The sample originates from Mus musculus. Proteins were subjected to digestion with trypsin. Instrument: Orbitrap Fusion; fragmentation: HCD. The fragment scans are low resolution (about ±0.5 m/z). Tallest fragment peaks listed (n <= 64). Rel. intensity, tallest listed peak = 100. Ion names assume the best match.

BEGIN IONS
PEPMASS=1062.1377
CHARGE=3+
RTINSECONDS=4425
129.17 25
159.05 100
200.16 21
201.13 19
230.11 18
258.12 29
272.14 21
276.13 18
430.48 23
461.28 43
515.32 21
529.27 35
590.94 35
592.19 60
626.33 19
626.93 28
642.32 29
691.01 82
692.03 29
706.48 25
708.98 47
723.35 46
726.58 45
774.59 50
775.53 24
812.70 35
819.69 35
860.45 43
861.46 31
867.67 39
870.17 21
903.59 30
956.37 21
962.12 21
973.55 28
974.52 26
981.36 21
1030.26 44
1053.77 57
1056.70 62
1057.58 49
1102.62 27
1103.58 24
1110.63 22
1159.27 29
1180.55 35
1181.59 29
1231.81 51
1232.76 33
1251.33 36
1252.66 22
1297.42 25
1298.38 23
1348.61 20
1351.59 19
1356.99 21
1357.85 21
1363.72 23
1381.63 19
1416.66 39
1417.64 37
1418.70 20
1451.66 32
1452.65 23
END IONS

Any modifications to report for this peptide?
Nope.

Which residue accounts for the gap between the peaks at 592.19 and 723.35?
Difference 131.16, in line with methionine (M) (residue mass 131.04).

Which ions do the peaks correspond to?
mz,ion
276.13,y2 +EK
461.28,y4 +GQ
592.19,y5 +M
723.35,y6 +M
860.45,y7 +H
973.55,y8 +L
1102.62,y9 +E
1416.66,y12 +GEQ
708.98,y12 2+
774.59,y13 2+ +M
867.67,y14 2+ +W
200.16,b2 +AQ
1180.55,b10
590.94,b10 2+
626.33,b11 2+ +A
691.01,b12 2+ +E
1451.66,b13 +A
726.58,b13 2+
819.69,b14 2+ +W
1231.81,b21 2+
1297.42,b22 2+ +M
129.17,y1-H2O
258.12,y2-H2O
956.37,y8-NH3
159.05,imm(W)
1181.59,b10 isotope
1417.64,y12 isotope
1452.65,b13 isotope

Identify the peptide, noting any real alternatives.
AQQFYRDAAEAEAWMGEQELHMMGQEK
Match probability: 0.99

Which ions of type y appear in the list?
y2, y4, y5, y6, y7, y8, y9, y12, y13 and y14.